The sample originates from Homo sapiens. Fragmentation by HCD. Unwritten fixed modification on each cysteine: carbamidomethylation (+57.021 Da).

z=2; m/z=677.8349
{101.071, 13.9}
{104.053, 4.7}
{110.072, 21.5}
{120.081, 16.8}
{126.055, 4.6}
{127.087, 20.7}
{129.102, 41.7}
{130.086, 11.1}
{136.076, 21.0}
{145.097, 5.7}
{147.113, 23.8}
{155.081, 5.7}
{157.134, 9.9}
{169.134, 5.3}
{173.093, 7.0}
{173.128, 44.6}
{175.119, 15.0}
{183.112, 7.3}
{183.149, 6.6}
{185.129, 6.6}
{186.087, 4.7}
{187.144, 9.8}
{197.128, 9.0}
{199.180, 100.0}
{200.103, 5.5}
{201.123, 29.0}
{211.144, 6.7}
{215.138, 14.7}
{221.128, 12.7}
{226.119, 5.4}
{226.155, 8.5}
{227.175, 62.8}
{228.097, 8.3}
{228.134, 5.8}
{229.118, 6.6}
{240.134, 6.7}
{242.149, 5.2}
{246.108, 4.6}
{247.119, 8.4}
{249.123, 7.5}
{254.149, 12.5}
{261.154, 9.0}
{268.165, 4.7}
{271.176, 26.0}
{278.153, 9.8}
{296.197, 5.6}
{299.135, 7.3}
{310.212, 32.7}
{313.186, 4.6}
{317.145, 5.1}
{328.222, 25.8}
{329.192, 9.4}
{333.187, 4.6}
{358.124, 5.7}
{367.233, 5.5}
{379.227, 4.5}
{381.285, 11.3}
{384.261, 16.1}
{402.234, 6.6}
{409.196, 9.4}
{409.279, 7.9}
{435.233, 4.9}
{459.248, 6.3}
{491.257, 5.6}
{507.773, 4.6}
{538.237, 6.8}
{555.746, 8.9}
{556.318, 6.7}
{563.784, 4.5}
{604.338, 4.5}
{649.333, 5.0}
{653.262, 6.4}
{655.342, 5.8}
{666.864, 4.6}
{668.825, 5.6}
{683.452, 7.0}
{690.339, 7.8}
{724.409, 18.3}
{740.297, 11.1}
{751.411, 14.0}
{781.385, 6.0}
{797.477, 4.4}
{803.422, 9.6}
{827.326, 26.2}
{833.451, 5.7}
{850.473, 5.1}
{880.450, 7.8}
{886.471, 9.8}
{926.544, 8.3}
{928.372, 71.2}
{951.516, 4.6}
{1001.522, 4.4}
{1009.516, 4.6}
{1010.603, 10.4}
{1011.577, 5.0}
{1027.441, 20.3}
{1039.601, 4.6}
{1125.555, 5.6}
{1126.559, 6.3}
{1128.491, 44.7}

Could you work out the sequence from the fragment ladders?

The precursor sits at m/z 677.8349 with charge 2+, so the neutral mass is 1353.655 Da.

Start at 19.018 (water plus a proton) and follow the y series from the C-terminus:
y1 147.113: +128.095 = K
y2 278.153: +131.040 = M
y3 409.196: +131.043 = M
y4 538.237: +129.041 = E
y5 653.262: +115.025 = D
y6 740.297: +87.035 = S
y7 827.326: +87.029 = S
y8 928.372: +101.046 = T
y9 1027.441: +99.069 = V
y10 1128.491: +101.050 = T
The whole peptide (MH+) lies 226.17 above the last y ion, matching a mass that would fit L/I + L/I

The b-ion series, read from the N-terminus, with a start of 1.007 (one proton):
b2 227.175: +226.168 = a mass that would fit L/I + L/I
b3 328.222: +101.047 = T

Together the steps give [226.168 Da]TVTSSDEMMK, with each open stretch written as its mass.

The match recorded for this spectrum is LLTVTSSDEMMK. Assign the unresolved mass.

The gap of 226.168 is LL, calculated 226.168.
Whole peptide: calculated 1353.652 Da, measured 1353.655.

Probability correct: 0.99
Matched peaks:
104.053  imm(M)
129.102  y1-H2O
130.086  y1-NH3
147.113  y1
199.180  a2
227.175  b2
278.153  y2
310.212  b3-H2O
328.222  b3
409.196  y3
409.279  b4-H2O
538.237  y4
555.746  y10-H2O^2
653.262  y5
668.825  precursor-H2O^2
740.297  y6
827.326  y7
928.372  y8
1027.441  y9
1128.491  y10